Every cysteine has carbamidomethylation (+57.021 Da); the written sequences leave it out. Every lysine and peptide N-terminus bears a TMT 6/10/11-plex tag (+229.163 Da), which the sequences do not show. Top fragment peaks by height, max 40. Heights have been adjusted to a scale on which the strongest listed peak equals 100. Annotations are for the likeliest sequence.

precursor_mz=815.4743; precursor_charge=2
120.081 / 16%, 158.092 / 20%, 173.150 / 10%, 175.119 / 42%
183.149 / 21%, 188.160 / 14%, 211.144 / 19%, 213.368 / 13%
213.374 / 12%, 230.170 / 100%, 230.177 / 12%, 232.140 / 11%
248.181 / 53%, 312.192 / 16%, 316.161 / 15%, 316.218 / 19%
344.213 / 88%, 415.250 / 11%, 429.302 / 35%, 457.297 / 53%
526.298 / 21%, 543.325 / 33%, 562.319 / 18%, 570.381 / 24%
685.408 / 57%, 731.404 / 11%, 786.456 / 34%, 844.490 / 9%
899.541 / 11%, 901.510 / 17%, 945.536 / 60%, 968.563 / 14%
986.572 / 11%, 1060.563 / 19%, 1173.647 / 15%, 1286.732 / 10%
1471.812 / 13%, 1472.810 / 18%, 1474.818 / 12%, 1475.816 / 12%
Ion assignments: 175.12 = y(1) +R, 232.14 = y(2) +G, 543.33 = y(5) +PLT, 731.40 = y(7) +ST, 844.49 = y(8) +L, 945.54 = y(9) +T, 1060.56 = y(10) +D, 1173.65 = y(11) +I, 1286.73 = y(12) +L, 344.21 = b(1) +N, 457.30 = b(2) +L, 570.38 = b(3) +I, 685.41 = b(4) +D, 786.46 = b(5) +T, 899.54 = b(6) +L, 986.57 = b(7) +S, 158.09 = y(1)-NH3, 316.16 = y(3)-NH3, 526.30 = y(5)-NH3, 968.56 = b(7)-H2O, 316.22 = a(1), 429.30 = a(2), 183.15 = int. PL-CO, 211.14 = int. PL, 312.19 = int. TPL, 230.17 = tag ion
Proposed sequence: NLIDTLSTPLTGR
Certainty: very strong
Runners-up: none found
Molecular formula: C68[13C]4H125N18[15N]O23 | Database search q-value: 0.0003 | Source protein: Brefeldin A-inhibited guanine nucleotide-exchange protein 3 (Arfgef3, Q3UGY8) | Position in protein: 867-879 | Taxon: Mus musculus | Order not fixed by the main ion series: P9-T11

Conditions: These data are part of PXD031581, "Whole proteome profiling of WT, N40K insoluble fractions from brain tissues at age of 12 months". Taxon: Mus musculus. Sample conditions: run type: fraction series; material: hippocampus; time: 12 months of age; extract: RIPA-insoluble fraction (8 M urea, 2% SDS); tmt mix: wild type and N40K transgenic; fraction: 29. The protein sample was treated with trypsin for digestion. The mass spectrometer used was Q Exactive HF, with HCD as the fragmentation method.